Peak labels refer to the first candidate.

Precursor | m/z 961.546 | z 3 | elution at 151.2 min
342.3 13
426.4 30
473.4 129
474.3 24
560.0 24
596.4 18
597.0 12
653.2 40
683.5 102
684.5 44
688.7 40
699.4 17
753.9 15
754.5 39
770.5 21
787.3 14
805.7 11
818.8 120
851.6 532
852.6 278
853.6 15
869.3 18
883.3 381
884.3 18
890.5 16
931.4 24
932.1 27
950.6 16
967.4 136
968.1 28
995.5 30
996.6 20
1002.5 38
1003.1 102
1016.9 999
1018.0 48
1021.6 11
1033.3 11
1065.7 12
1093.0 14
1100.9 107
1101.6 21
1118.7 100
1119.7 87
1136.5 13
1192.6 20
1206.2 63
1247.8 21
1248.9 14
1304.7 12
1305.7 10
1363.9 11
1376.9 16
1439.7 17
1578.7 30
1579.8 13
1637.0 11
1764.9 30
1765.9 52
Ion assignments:
683.5 y4
851.6 y6 +PA
426.4 y6²⁺
950.6 y7 +V
1021.6 y8 +A
1118.7 y9 +P
560.0 y9²⁺
1247.8 y10 +E
1376.9 y11 +E
699.4 b4
770.5 b5 +A
995.5 b7 +PQ
653.2 b10²⁺ +PVI
818.8 b13²⁺ +AME
1764.9 b14 +E
883.3 b14²⁺
931.4 b15²⁺ +P
967.4 b16²⁺ +A
1016.9 b17²⁺ +V
1100.9 b19²⁺ +PA
1101.6 y9-NH3
473.4 y2 or b2
684.5 y4 iso1
852.6 y6 iso1
996.6 b7 iso1
1119.7 y9 iso1
1248.9 y10 iso1
Leading candidate: [TMT6plex]-RSPEAPQPVIAMEEPAVPAPLPK[TMT6plex]
Conf.: 0.99
Other contenders: none found
Mods: a TMT 6/10/11-plex tag on the N-terminus and a TMT 6/10/11-plex tag on K23
Molecular formula: C125[13C]8H218N30[15N]2O36S
Theoretical neutral mass: 2881.6141 Da
Intensity explained: 81%
Bonds covered: 11 of 22
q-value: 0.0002
Source protein: Hematopoietic lineage cell-specific protein (HCLS1, P14317)
Protein's organism: Homo sapiens
Precursor neutral mass: 2881.616 Da
Order not fixed by the main ion series: R1-E4, P6-Q7, P8-I10, A11-M12, P18-A19, P20-K23

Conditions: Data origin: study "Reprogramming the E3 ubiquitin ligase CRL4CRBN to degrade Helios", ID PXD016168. The sample originates from Homo sapiens. Sample details: run type: fraction series; strain: Jurkat; material: cells; health: T-cell acute lymphoblastic leukemia cell line; time: 4 hours; tmt channels: vehicle (DMSO) x3, ALV1 1 µM, ALV2 1 µM; fraction: 22. Digest: trypsin. MS2 spectra: CID, acquired on Orbitrap Fusion Lumos. Fragment masses are of low resolution, good to about 0.5 m/z.